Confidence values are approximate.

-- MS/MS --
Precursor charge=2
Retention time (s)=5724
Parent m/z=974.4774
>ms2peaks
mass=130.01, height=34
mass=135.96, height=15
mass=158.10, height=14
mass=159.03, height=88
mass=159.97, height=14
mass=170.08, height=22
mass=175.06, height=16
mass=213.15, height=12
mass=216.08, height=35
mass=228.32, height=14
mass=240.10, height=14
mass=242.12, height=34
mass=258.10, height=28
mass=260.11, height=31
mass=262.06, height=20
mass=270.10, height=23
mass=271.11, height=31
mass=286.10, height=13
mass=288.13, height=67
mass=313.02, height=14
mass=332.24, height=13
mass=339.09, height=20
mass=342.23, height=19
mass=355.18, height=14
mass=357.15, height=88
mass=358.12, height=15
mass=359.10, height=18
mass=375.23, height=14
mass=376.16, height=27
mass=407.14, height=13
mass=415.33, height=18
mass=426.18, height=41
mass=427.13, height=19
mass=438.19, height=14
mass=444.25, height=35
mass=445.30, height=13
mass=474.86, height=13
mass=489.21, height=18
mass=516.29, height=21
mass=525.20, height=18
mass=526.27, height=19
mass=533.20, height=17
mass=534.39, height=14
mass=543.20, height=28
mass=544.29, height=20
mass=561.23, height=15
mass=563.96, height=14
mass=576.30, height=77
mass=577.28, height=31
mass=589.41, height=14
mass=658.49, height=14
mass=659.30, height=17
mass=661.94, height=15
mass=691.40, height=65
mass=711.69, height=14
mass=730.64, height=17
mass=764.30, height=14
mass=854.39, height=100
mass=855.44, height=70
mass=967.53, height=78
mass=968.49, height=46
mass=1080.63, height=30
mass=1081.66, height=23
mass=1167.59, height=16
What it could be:
- WTSSVGYSLIYDSLNSR (0.99)
Modifications: none; Monoisotopic mass: 1946.9374 Da; Mass error: +1.5 ppm; Explained intensity: 56%; Backbone bonds with an ion: 13 of 16; Protein match: Outer membrane protein assembly factor BamA (bamA, A0ABU5LVK4)
Labelled peaks:
135.96 → immonium Y
158.10 → y_1-NH3+
175.06 → y_1+
260.11 → a_2+
262.06 → y_2+
270.10 → b_2-H2O+
288.13 → b_2+
357.15 → b_3-H2O+
358.12 → b_3-H2O+ isotope
375.23 → b_3+
376.16 → y_3+
444.25 → b_4-H2O+
445.30 → b_4-H2O+ isotope
489.21 → y_4+
533.20 → a_5+
543.20 → b_5-H2O+
561.23 → b_5+
576.30 → y_5+
577.28 → y_5+ isotope
691.40 → y_6+
854.39 → y_7+
855.44 → y_7+ isotope
967.53 → y_8+
968.49 → y_8+ isotope
1080.63 → y_9+
1081.66 → y_9+ isotope
1167.59 → y_10+

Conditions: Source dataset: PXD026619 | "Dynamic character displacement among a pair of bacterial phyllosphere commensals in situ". Species in the dataset: Rhizobium sp. Leaf68 and Sphingomonas sp. Leaf257. Cell pellets lysed in urea with sonication, reduced, alkylated, trypsin digested, C18 desalted; analysed by nanoUPLC on Orbitrap Fusion Tribrid, 3% ACN/0.1% FA resolubilization. The digestion used trypsin. MS instrument: Orbitrap Fusion | fragmentation: HCD. Fragment tolerance: 0.5 m/z.